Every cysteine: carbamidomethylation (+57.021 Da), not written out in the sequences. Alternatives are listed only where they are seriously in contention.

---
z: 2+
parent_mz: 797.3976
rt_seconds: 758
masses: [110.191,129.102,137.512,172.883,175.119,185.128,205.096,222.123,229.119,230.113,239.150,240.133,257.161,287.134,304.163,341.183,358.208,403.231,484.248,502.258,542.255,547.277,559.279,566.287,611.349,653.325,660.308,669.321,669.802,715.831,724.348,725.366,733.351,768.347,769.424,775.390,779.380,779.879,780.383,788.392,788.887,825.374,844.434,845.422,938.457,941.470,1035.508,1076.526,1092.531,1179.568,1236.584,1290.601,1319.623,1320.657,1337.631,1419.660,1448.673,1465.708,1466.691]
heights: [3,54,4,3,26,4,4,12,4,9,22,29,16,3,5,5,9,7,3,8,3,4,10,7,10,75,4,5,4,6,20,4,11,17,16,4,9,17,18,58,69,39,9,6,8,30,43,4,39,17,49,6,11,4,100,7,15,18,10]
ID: KQTGSGPLGN(+0.98)SYVER - firm
Molecular formula: C67H108N20O25
Share of listed intensity explained: 80%
Cleavages seen: 14 of 14
Protein: Death domain-associated protein 6 (DAXX, Q9UER7)
Position in protein: 637-651
Species: Homo sapiens
Stretches of unproven order: none
Ion assignments: 175.12 -> y1 | 229.12 -> int. VE | 230.11 -> int. QT | 239.15 -> b2-18 | 240.13 -> b2-17 | 257.16 -> b2 | 287.13 -> y2-17 | 304.16 -> y2 | 341.18 -> b3-17 | 358.21 -> b3 | 403.23 -> y3 | 484.25 -> b5-18 | 502.26 -> b5 | 542.26 -> b6-17 | 559.28 -> b6 | 566.29 -> y4 | 653.33 -> y5 | 660.31 -> y13-18^2+ | 669.32 -> y13^2+ | 724.35 -> y14-18^2+ | 733.35 -> y14^2+ | 768.35 -> y6 | 769.42 -> b8 | 788.39 -> parent-18^2+ | 788.89 -> parent-17^2+ | 825.37 -> y7 | 938.46 -> y8 | 941.47 -> b10 | 1035.51 -> y9 | 1092.53 -> y10 | 1179.57 -> y11 | 1236.58 -> y12 | 1319.62 -> y13-18 | 1337.63 -> y13 | 1419.66 -> b14 | 1448.67 -> y14-17 | 1465.71 -> y14

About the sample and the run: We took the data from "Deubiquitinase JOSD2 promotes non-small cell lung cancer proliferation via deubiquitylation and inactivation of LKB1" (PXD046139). The sample analysed here came from Homo sapiens. The study asks how the deubiquitinase JOSD2 promotes non-small cell lung cancer growth, and it identifies LKB1 as a substrate whose kinase activity JOSD2 suppresses. Conditions of this sample: material: cell lysate affinity pull-down. The digesting enzyme was trypsin. Spectra were recorded on Q Exactive Plus using HCD fragmentation.